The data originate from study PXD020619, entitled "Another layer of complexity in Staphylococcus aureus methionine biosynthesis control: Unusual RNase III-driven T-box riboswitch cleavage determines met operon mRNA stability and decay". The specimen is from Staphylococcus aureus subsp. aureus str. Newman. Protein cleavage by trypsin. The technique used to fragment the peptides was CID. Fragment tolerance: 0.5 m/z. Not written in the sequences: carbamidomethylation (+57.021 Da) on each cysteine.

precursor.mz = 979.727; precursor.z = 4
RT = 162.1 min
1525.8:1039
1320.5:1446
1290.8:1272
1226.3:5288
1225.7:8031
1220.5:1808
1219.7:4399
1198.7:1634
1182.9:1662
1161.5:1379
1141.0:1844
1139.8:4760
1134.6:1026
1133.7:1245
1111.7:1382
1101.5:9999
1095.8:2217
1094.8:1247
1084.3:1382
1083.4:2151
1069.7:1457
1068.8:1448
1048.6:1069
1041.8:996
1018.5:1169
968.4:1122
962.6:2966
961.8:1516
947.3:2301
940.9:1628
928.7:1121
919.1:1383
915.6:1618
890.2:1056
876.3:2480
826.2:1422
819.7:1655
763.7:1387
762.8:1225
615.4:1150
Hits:
  LQEEDPTFHAHTDEETGQVIIGGMGELHLDILVDR picked at isotope +1 (prob. 0.55)
Observed mass: 3914.879 Da (M+1 peak)
Annotated peaks: 615.4 [y5+] | 819.7 [y15++] | 1018.5 [y19++] | 1225.7 [y33+++] | 826.2 [b14++] | 940.9 [b16++] | 1083.4 [b19++] | 1139.8 [b20++] | 962.6 [y8-H2O+] | 1068.8 [y20++ or y29+++]